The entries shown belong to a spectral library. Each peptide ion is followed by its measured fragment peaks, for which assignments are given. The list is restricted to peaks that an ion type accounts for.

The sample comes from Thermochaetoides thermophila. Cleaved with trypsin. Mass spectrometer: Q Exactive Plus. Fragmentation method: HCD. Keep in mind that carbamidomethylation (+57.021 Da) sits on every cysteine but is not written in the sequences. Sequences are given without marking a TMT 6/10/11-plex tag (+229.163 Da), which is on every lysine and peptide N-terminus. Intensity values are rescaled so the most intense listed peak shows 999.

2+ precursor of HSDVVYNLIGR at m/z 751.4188
230.1697 | 999 (whole tag);
933.5508 | 994 (y8);
1135.6091 | 963 (y10);
569.2871 | 738 (b3);
767.4238 | 517 (b5);
367.2281 | 444 (b1);
1044.5300 | 374 (b7);
522.7682 | 344 (b7 2+);
742.9134 | 293 (precursor-H2O 2+ 13C);
742.4144 | 273 (precursor-H2O 2+);
175.1186 | 271 (y1);
668.3561 | 269 (b4);
1048.5795 | 266 (y9);
1157.6117 | 235 (b8);
930.4880 | 198 (b6);
339.2330 | 196 (a1);
735.4149 | 193 (y6);
834.4891 | 180 (y7);
136.0754 | 166 (Y immonium);
579.3105 | 151 (b8 2+);
110.0711 | 142 (H immonium);
465.7464 | 131 (b6 2+);
454.2605 | 130 (b2);
384.2148 | 129 (b5 2+);
278.1127 | 94 (internal YN);
572.3536 | 91 (y5);
1270.7047 | 82 (b9);
458.3071 | 75 (y4);
232.1401 | 75 (y2);
345.2238 | 72 (y3);
215.1132 | 70 (y2-NH3);
328.1971 | 64 (y3-NH3);
112.0867 | 58 (R-NH3 immonium);
158.0920 | 57 (y1-NH3);
1129.6210 | 53 (a8);
739.4281 | 53 (a5);
555.3248 | 53 (y5-NH3);
391.1964 | 52 (internal YNL);
1117.5974 | 41 (y10-H2O)
Est. probability: 99%